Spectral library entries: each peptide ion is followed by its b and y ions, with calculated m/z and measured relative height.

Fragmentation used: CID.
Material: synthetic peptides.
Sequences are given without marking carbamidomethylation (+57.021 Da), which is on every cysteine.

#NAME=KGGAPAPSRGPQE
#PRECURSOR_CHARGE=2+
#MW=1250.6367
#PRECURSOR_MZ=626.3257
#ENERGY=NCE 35
241.640/0.043 <b6++>;
276.119/0.043 <y2>;
373.172/0.032 <y3>;
385.693/0.096 <y7++>;
411.235/0.096 <b5>;
421.212/0.106 <y8++>;
430.193/0.064 <y4>;
440.243/0.032 <b10++>;
469.738/0.032 <y9++>;
482.272/0.287 <b6>;
505.257/0.074 <y10++>;
533.767/0.064 <y11++>;
552.799/0.585 <b12++>;
562.278/0.255 <y12++>;
579.325/0.192 <b7>;
586.294/0.085 <y5>;
666.357/0.011 <b8>;
673.326/0.064 <y6>;
770.379/1.000 <y7>;
822.458/0.106 <b9>;
841.416/0.096 <y8>;
879.480/0.064 <b10>;
938.469/0.447 <y9>;
976.532/0.064 <b11>;
1009.506/0.011 <y10>;
1123.549/0.021 <y12>

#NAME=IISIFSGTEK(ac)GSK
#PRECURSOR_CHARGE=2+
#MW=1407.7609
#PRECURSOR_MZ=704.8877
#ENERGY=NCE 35
227.175/0.100 <b2>;
291.166/0.080 <y3>;
314.207/0.110 <b3>;
427.292/0.080 <b4>;
461.272/0.210 <y4>;
491.746/0.060 <y9++>;
548.288/0.030 <y10++>;
574.360/0.210 <b5>;
590.314/0.090 <y5>;
591.804/0.200 <y11++>;
648.346/0.030 <y12++>;
661.392/0.120 <b6>;
691.362/0.120 <y6>;
718.413/0.010 <b7>;
748.384/0.530 <y7>;
819.461/0.030 <b8>;
835.416/0.800 <y8>;
948.504/0.050 <b9>;
982.484/1.000 <y9>;
1095.568/0.210 <y10>;
1118.609/0.110 <b10>;
1175.631/0.030 <b11>;
1182.600/0.810 <y11>;
1262.663/0.060 <b12>

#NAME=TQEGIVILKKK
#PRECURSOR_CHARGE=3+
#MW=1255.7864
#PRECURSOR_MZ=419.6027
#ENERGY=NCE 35
230.114/0.130 <b2>;
315.239/0.020 <y5++>;
359.156/0.030 <b3>;
364.773/0.030 <y6++>;
403.303/0.060 <y3>;
449.826/0.090 <y8++>;
491.800/0.050 <b9++>;
514.347/1.000 <y9++>;
516.387/0.100 <y4>;
529.262/0.020 <b5>;
555.848/0.020 <b10++>;
578.377/0.100 <y10++>;
628.330/0.020 <b6>;
629.471/0.030 <y5>